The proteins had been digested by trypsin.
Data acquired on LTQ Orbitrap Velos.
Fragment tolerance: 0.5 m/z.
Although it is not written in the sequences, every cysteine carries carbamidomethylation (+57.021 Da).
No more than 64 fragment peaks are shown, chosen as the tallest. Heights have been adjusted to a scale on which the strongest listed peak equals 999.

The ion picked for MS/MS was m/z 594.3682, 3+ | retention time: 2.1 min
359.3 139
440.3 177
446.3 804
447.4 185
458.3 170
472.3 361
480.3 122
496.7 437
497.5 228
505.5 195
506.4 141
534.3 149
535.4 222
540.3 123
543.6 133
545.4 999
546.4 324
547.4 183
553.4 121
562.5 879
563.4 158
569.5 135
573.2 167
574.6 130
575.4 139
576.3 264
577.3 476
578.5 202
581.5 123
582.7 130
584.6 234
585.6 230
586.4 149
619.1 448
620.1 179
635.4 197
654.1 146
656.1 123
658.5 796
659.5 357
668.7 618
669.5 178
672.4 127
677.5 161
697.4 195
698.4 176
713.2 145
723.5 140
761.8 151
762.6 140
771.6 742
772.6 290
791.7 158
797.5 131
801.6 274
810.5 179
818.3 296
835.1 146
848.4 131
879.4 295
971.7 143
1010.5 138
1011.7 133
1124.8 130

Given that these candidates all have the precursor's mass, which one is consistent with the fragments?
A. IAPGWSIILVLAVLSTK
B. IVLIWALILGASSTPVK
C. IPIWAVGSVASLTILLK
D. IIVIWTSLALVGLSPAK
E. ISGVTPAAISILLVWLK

Answer: E

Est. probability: 0.99
Fragment annotation: 440.3 [b10-H2O++ or b5-H2O+]; 446.3 [y3+]; 447.4 [y3+ M+1]; 458.3 [b5+]; 496.7 [b11-H2O++]; 545.4 [y4+]; 546.4 [y4+ M+1]; 562.5 [b12++]; 619.1 [b13++]; 658.5 [y5+]; 659.5 [y5+ M+1]; 668.7 [b14++]; 697.4 [b8+]; 713.2 [y13++]; 761.8 [b15++]; 771.6 [y6+]; 772.6 [y6+ M+1]; 810.5 [b9+]; 818.3 [b16++]; 971.7 [y8+]; 1010.5 [b11+]